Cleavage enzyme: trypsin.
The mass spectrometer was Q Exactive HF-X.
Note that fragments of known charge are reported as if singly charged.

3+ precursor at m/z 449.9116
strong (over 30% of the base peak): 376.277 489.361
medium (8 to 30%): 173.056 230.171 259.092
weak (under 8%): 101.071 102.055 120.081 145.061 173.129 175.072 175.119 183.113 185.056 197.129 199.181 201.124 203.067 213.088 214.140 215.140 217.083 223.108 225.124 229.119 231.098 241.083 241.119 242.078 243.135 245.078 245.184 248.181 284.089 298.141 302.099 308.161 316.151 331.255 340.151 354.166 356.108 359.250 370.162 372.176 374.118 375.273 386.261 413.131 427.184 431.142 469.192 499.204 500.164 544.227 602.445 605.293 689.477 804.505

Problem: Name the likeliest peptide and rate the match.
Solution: GDEELDSLIK(+229.16)
Match confidence: confident, 99%
Could also be: none close

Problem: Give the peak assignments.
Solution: {"376.277": "y1", "489.361": "y2", "230.171": "cleaved tag", "259.092": "int(EE)", "173.056": "b2", "102.055": "E immonium", "241.083": "int(EE-H2O)", "145.061": "a2", "302.099": "b3", "245.078": "int(DE)", "374.118": "int(DEE)", "298.141": "int(LDS-H2O)", "173.129": "int(SL-CO)", "225.124": "int(EL-H2O)", "431.142": "b4", "229.119": "int(LD)", "231.098": "int(EE-CO)", "203.067": "int(DS)", "356.108": "int(DEE-H2O)", "215.140": "int(EL-CO)", "689.477": "y4", "316.151": "int(LDS)", "602.445": "y3", "354.166": "int(EEL-H2O)", "201.124": "int(SL)", "185.056": "int(DS-H2O)", "359.250": "y1-NH3", "183.113": "int(SL-H2O)", "413.131": "b4-H2O", "372.176": "int(EEL)", "217.083": "int(DE-CO)", "804.505": "y5", "284.089": "b3-H2O", "175.072": "int(DS-CO)", "544.227": "b5", "245.184": "y2²⁺", "243.135": "int(EL)"}

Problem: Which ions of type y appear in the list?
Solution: y1, y2, y3, y4 and y5.

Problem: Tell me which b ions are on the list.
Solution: b2, b3, b4 and b5.